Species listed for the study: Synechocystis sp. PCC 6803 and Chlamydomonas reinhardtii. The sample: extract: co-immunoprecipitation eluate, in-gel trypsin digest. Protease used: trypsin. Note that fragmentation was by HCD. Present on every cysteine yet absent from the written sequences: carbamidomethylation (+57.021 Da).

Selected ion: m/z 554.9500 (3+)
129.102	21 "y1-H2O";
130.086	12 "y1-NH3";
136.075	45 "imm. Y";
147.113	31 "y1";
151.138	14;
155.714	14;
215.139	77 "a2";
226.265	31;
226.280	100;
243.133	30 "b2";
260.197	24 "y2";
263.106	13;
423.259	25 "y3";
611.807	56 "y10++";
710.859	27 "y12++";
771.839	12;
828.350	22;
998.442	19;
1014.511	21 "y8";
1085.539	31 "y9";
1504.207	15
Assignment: LEPTHAEEYVAYLK, 99%
Modifications: none
Monoisotopic mass: 1661.8301 Da
Precursor error: -1.2 ppm
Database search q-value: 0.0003
Source protein: Uncharacterized protein (CHLRE_12g513500v5, A0A2K3D3K4)
Taxon: Chlamydomonas reinhardtii
Precursor neutral mass: 1661.828 Da